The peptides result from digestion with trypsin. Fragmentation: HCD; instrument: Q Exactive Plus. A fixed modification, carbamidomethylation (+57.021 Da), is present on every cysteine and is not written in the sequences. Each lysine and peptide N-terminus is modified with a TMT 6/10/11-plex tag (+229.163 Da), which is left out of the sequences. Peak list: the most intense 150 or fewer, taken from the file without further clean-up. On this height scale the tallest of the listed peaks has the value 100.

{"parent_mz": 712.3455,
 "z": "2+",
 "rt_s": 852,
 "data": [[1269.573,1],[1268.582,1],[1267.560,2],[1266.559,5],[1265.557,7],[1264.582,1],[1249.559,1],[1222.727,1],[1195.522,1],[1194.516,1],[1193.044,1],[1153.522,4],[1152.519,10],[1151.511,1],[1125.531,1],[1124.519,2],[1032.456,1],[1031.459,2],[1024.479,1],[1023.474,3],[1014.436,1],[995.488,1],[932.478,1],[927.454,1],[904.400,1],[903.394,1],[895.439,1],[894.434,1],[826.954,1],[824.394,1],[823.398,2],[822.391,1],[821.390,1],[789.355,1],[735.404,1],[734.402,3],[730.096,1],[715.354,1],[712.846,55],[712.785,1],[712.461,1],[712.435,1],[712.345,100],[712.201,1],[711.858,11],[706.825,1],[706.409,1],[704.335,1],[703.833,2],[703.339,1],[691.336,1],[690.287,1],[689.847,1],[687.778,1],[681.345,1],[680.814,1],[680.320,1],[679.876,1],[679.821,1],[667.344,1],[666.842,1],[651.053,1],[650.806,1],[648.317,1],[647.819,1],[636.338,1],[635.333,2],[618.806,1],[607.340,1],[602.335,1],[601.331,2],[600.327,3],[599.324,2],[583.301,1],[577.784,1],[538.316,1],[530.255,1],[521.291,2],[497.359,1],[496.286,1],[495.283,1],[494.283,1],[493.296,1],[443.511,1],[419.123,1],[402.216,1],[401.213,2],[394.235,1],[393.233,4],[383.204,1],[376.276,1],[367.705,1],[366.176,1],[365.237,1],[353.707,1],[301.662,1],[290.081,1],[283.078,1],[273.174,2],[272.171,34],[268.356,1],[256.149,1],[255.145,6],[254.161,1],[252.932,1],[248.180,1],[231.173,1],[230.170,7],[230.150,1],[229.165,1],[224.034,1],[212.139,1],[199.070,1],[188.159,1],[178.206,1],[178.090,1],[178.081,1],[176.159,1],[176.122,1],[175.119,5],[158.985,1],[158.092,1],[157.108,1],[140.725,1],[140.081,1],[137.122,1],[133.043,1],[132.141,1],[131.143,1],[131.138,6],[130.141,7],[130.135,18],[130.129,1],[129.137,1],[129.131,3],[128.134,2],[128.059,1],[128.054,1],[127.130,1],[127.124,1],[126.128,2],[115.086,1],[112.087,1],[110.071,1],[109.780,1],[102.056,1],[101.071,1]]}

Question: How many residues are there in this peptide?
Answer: Residues: 9.

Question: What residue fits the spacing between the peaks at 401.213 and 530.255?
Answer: Gap: 129.042 | Match: glutamate (E) | Residue mass: 129.043

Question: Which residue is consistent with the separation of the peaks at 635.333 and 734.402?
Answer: The gap equals 99.069 and corresponds to valine (V), which has a residue mass of 99.068.

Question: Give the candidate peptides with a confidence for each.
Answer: YQNVCEEPR
P(correct): 0.99
Next best: none found

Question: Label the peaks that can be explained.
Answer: 712.345 -> precursor^2, 272.171 -> y2, 130.135 -> reporter ion, 1152.519 -> b7, 130.141 -> reporter ion, 230.170 -> tag ion, 255.145 -> y2-17, 131.138 -> reporter ion, 175.119 -> y1, 1153.522 -> b7 iso1, 393.233 -> b1, 1023.474 -> b6, 734.402 -> b4, 129.131 -> reporter ion, 401.213 -> y3, 128.134 -> reporter ion, 703.833 -> precursor-17^2, 635.333 -> b3, 126.128 -> reporter ion, 1031.459 -> y8, 273.174 -> y2 iso1, 521.291 -> b2, 1124.519 -> a7, 127.124 -> reporter ion, 894.434 -> b5, 1024.479 -> b6 iso1, 903.394 -> y7, 365.237 -> a1, 704.335 -> precursor-17^2 iso1, 158.092 -> y1-17, 112.087 -> imm. R-17, 402.216 -> y3 iso1, 703.339 -> precursor-18^2, 157.108 -> y1-18, 690.287 -> y5, 706.409 -> a4, 129.137 -> reporter ion, 789.355 -> y6, 394.235 -> b1 iso1, 1125.531 -> a7 iso1, 530.255 -> y4, 256.149 -> y2-17 iso1, 231.173 -> tag ion iso1, 419.123 -> int CEE, 254.161 -> y2-18, 290.081 -> int CE, 735.404 -> b4 iso1, 636.338 -> b3 iso1, 133.043 -> imm. C(cam), 895.439 -> b5 iso1, 1249.559 -> b8, 127.130 -> reporter ion, 607.340 -> a3, 131.143 -> reporter ion, 130.129 -> reporter ion, 383.204 -> y3-18, 1032.456 -> y8 iso1, 176.122 -> y1 iso1, 1014.436 -> y8-17, 904.400 -> y7 iso1, 101.071 -> imm. Q, 132.141 -> reporter ion iso1, 102.056 -> imm. E, 493.296 -> a2

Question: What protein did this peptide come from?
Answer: (Fe-S)-binding protein (E8L03_01010, A0ABX6NBX8), residues 291 to 299; number of other genes with the same peptide: 2.

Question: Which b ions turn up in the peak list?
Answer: b1, b2, b3, b4, b5, b6, b7 and b8.